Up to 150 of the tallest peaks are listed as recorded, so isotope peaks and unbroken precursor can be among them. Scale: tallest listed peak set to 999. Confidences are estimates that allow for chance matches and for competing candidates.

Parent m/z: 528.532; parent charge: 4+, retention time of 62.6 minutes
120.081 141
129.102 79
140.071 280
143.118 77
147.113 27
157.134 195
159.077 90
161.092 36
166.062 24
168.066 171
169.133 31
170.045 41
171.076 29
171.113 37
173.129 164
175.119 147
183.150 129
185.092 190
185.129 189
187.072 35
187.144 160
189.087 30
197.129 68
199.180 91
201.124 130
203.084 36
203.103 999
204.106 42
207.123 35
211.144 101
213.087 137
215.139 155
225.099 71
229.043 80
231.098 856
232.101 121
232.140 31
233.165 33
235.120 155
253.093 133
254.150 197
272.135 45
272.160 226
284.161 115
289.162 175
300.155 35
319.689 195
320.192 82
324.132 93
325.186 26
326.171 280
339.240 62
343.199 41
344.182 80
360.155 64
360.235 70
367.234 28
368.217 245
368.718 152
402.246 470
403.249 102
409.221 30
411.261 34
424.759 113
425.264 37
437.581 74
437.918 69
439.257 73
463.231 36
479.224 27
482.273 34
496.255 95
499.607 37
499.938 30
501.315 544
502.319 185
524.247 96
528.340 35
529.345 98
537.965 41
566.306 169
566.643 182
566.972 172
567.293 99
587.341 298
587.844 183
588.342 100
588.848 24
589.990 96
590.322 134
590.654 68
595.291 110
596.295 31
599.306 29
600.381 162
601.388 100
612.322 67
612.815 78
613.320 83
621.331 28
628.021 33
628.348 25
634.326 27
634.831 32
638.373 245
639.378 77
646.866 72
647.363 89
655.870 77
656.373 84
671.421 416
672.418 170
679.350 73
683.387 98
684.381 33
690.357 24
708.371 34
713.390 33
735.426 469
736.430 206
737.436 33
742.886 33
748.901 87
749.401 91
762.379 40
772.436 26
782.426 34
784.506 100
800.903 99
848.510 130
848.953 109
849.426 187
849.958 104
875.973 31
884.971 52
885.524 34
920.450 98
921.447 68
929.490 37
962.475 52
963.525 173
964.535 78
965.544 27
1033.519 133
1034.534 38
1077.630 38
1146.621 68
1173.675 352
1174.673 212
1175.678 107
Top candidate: TELASLADHPIDLPHVIGGR [90%]
Modifications: none
Chemical formula: C93H151N27O29
Calculated mass: 2110.1171 Da
Neutral mass: 2110.099 Da
Stretches of unproven order: T1-E2, S5-L6, P10-I11
Peak annotations: 143.118 int(IG-CO), 157.134 int(LA-CO), 159.077 int(AS), 171.113 int(IG), 173.129 int(SL-CO), 175.119 y1, 183.150 int(PI-CO), 185.129 int(LA), 187.072 int(AD), 201.124 int(SL), 203.103 a2, 204.106 a2 13C, 207.123 int(HP-CO), 211.144 int(PI), 213.087 b2-H2O, 225.099 int(DH-CO), 231.098 b2, 232.101 b2 13C, 232.140 y2, 235.120 int(HP), 253.093 int(DH), 254.150 int(LAS-H2O), 272.135 y3-NH3, 272.160 int(LAS), 289.162 y3, 300.155 int(LAD), 319.689 y6++, 320.192 y6++ 13C, 324.132 int(ADH), 326.171 b3-H2O, 343.199 int(ASLA), 344.182 b3, 368.217 y7++, 368.718 y7++ 13C, 402.246 y4, 403.249 y4 13C, 424.759 y8++, 425.264 y8++ 13C, 437.581 y12+++, 437.918 y12+++ 13C, 439.257 int(PIDL), 463.231 int(DHPI), 482.273 y9++, 499.607 y14+++, 499.938 y14+++ 13C, 501.315 y5, 502.319 y5 13C, 566.306 y16+++, 566.643 y16+++ 13C, 566.972 y16+++ 13C2, 587.341 y11++, 587.844 y11++ 13C, 588.342 y11++ 13C2, 588.848 y11++ 13C3, 589.990 y17+++, 590.322 y17+++ 13C, 590.654 y17+++ 13C2, 638.373 y6, 639.378 y6 13C, 646.866 y12-H2O++, 647.363 y12-NH3++, 655.870 y12++, 656.373 y12++ 13C, 713.390 y13++, 735.426 y7, 736.430 y7 13C, 737.436 y7 13C2, 748.901 y14++, 749.401 y14++ 13C, 848.510 y8, 848.953 y16++, 875.973 y17-NH3++, 920.450 b9-H2O, 921.447 b9-H2O 13C, 1173.675 y11, 1174.673 y11 13C, 1175.678 y11 13C2

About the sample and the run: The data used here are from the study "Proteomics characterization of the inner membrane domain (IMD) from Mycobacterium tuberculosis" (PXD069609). The analysed material came from Mycobacterium tuberculosis TBR27. Conditions of this sample: material: inner membrane domain fraction; medium: Middlebrook 7H9 with OADC. Proteolysis was carried out with trypsin. MS/MS acquired on Q Exactive.